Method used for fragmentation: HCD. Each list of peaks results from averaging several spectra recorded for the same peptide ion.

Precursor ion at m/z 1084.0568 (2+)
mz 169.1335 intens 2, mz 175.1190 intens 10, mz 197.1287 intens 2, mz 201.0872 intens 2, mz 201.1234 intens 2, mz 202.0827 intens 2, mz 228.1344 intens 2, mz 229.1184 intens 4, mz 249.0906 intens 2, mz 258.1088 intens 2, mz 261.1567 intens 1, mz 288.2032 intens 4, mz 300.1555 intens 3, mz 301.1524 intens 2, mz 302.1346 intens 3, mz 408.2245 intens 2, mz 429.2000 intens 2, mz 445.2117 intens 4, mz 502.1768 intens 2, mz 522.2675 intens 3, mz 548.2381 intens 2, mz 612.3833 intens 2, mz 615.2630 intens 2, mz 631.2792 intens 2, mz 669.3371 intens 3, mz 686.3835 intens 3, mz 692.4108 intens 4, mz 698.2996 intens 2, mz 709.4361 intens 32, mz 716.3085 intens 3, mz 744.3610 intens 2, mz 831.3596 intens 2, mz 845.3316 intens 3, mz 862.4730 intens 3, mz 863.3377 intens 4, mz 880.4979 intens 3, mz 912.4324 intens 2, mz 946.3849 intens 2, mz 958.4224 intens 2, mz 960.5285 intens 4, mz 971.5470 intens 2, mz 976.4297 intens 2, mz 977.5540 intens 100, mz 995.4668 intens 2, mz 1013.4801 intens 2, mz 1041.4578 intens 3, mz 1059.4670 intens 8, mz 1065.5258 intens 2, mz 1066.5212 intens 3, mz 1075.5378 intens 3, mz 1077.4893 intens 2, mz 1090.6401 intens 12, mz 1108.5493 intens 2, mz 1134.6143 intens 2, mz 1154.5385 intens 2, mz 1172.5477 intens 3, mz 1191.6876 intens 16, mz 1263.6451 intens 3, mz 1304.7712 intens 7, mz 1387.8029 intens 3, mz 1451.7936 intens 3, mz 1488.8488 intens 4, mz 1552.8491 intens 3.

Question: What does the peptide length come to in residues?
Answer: The peptide has 20 residues.

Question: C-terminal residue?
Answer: Arginine, i.e. R.

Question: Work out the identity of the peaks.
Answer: 175.1190 [y1], 288.2032 [y2], 612.3833 [y5], 709.4361 [y6], 880.4979 [y8], 977.5540 [y9], 1090.6401 [y10], 1191.6876 [y11], 1304.7712 [y12], 1451.7936 [y13], 1552.8491 [y14], 229.1184 [b2], 300.1555 [b3], 429.2000 [b4], 615.2630 [b6], 716.3085 [b7], 863.3377 [b8], 976.4297 [b9], 692.4108 [y6-NH3], 960.5285 [y9-NH3], 1387.8029 [y13-CH4SO], 1488.8488 [y14-CH4SO], 698.2996 [b7-H2O], 845.3316 [b8-H2O], 912.4324 [b9-CH4SO], 958.4224 [b9-H2O], 1013.4801 [b10-CH4SO], 1059.4670 [b10-H2O], 1172.5477 [b11-H2O], 201.1234 [a2], 1075.5378 [parent-NH3++], 201.0872 [AE internal], 228.1344 [NL internal], 249.0906 [TM(ox) internal], 258.1088 [AEG internal]

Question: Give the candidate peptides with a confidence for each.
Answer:
1. LDAEGETM(ox)LTIPGNPPNLLR	secure, 99%

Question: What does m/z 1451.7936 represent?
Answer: Peak m/z 1451.7936 -> y13: the last 13 residues (MLTIPGNPPNLLR), charge 1+.

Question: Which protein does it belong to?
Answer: Oligopeptide transport ATP-binding protein OppD (oppD, P76027), residues 275 to 294.

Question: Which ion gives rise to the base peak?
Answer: You are looking at y9 at m/z 977.5540, which corresponds to the last 9 residues (PGNPPNLLR), charge 1+.